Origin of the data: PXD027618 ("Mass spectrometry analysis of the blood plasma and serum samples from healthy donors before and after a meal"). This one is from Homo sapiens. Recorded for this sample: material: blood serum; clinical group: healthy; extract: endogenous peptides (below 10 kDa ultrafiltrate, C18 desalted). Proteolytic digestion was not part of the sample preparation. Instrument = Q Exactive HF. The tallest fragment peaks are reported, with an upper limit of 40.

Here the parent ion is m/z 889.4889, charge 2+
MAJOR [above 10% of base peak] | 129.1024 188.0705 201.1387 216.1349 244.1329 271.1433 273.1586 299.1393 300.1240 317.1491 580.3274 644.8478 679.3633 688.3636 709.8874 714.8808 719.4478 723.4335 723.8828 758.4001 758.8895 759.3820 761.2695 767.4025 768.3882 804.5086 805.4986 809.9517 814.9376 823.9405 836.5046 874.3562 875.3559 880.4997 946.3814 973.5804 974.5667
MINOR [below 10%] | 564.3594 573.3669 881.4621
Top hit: SKITHRIHWESASLL (confidence 0.99)
Modifications: none
Chemical formula: C80H128N24O22
Calculated mass: 1776.9635 Da
Error: -0.1 ppm
Explained intensity: 38%
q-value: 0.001
From protein: Complement C3 (C3, P01024)
Protein positions: 1305-1319
Organism: Homo sapiens
Order not fixed by the main ion series: S1-K2, I3-R6
Peaks accounted for:
758.4001 → b13-H2O++
758.8895 → b13-NH3++
767.4025 → b13++
973.5804 → b8
723.8828 → b12++
644.8478 → b10++
823.9405 → b14++
814.9376 → b14-H2O++
714.8808 → b12-H2O++
688.3636 → b11++
216.1349 → b2
723.4335 → b6
836.5046 → b7
580.3274 → b9++
679.3633 → b11-H2O++